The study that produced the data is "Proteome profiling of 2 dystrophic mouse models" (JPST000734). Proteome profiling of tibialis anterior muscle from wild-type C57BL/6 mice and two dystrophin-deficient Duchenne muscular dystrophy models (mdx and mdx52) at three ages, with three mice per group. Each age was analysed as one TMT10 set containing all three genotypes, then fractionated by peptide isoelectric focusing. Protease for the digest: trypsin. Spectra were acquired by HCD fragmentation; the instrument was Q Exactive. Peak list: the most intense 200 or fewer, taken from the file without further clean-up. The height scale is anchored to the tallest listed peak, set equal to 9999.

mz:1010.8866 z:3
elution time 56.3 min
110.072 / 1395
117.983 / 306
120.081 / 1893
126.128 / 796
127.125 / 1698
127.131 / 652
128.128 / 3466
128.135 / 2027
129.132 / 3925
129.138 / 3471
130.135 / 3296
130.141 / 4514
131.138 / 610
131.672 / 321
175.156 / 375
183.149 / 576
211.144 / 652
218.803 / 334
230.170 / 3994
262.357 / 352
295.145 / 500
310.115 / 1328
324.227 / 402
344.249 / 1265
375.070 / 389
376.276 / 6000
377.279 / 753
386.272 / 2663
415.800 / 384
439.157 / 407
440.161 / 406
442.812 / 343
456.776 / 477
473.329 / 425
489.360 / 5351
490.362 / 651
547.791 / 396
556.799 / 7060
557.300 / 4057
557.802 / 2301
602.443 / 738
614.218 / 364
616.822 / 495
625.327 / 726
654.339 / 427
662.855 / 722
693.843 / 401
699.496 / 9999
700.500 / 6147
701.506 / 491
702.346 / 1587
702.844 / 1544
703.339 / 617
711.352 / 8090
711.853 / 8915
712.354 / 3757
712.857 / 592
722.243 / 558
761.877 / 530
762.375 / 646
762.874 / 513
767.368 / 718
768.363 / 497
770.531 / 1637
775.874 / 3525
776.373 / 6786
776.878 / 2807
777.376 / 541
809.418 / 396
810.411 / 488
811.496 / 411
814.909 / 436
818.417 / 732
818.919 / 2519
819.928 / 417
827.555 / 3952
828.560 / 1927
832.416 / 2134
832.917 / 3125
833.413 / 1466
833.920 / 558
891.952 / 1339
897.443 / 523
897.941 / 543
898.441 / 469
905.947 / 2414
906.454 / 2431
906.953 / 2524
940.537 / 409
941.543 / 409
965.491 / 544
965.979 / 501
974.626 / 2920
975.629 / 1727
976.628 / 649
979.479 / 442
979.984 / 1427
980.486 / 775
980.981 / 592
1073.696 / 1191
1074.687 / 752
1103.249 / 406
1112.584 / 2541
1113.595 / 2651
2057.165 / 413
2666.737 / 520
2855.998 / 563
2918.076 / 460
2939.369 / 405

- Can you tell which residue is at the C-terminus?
  Lysine, symbol K.

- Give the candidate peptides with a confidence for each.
  (tmt)-RPQTVEGDHGDEIFFVFGAPLLK(tmt) (99%)

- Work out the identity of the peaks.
  110.072 [imm(H)], 120.081 [imm(F)], 126.128 [reporter], 127.125 [reporter], 127.131 [reporter], 128.128 [reporter], 128.135 [reporter], 129.132 [reporter], 129.138 [reporter], 130.135 [reporter], 130.141 [reporter], 131.138 [reporter], 183.149 [internal PL-CO], 211.144 [internal PL], 230.170 [intact tag], 295.145 [internal FF], 310.115 [internal GDH], 324.227 [internal PLL], 376.276 [y1], 377.279 [y1+i], 386.272 [b1], 439.157 [internal EGDH], 489.360 [y2], 490.362 [y2+i], 547.791 [b8-H2O(2+)], 556.799 [b8(2+)], 557.300 [b8(2+)+i], 557.802 [b8(2+)+2i], 602.443 [y3], 625.327 [b9(2+)], 699.496 [y4], 700.500 [y4+i], 701.506 [y4+2i], 702.346 [b11-H2O(2+)], 702.844 [b11-H2O(2+)+i], 711.352 [b11(2+)], 711.853 [b11(2+)+i], 712.354 [b11(2+)+2i], 712.857 [b11(2+)+3i], 767.368 [b12-NH3(2+)], 770.531 [y5], 775.874 [b12(2+)], 811.496 [b5], 827.555 [y6], 828.560 [y6+i], 832.416 [b13(2+)], 832.917 [b13(2+)+i], 833.413 [b13(2+)+2i], 833.920 [b13(2+)+3i], 897.443 [b14-NH3(2+)], 897.941 [b14-NH3(2+)+i], 898.441 [b14-NH3(2+)+2i], 905.947 [b14(2+)], 906.454 [b14(2+)+i], 906.953 [b14(2+)+2i], 940.537 [b6], 941.543 [b6+i], 974.626 [y7], 975.629 [y7+i], 976.628 [y7+2i], 979.479 [b15(2+)], 1073.696 [y8], 1112.584 [b8], 1113.595 [b8+i]

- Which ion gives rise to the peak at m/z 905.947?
  Assignment for m/z 905.947: b14(2+), i.e. the first 14 residues (RPQTVEGDHGDEIF), charge 2+.

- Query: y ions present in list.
  y1, y2, y3, y4, y5, y6, y7 and y8.

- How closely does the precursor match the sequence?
  Error 0.0 ppm vs. calculated m/z 1010.8866.